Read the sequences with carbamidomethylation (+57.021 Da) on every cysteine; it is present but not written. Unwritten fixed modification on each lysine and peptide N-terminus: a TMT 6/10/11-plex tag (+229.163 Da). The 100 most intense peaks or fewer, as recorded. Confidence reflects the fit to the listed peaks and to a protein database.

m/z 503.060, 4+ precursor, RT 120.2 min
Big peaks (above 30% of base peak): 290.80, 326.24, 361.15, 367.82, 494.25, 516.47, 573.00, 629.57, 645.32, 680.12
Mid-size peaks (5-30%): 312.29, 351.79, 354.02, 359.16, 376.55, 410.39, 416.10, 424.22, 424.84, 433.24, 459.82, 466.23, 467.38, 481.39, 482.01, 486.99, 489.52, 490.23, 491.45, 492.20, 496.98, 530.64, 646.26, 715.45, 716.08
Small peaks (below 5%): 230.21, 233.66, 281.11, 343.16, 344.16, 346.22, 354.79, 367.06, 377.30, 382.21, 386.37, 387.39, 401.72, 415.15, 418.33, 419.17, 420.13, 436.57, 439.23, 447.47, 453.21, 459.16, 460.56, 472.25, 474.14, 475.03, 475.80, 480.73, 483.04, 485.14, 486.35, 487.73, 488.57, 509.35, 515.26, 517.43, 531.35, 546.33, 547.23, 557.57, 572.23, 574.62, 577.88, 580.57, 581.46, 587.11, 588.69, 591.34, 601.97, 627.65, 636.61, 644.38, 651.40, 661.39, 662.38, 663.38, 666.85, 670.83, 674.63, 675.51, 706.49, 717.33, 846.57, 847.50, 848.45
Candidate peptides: {"VHNATLILSEGLKR": 0.99}
Modified residues: only the fixed ones; Monoisotopic mass: 2008.2199 Da
Peak assignments: 290.80 (b3++); 326.24 (b4++); 351.79 (y4++); 433.24 (b6++); 459.82 (y6++); 466.23 (b2); 467.38 (b2 13C); 516.47 (y7++); 573.00 (y8++); 629.57 (y9++); 645.32 (y3); 646.26 (y3 13C); 651.40 (b4); 680.12 (y10++); 715.45 (y11++)

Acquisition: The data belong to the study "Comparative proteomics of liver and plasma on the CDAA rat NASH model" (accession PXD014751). Species of origin: Rattus norvegicus. The digest was prepared with trypsin. Instrument: Orbitrap Fusion Lumos; fragmentation: CID. Fragments were measured at unit resolution, so match them within 0.5 m/z.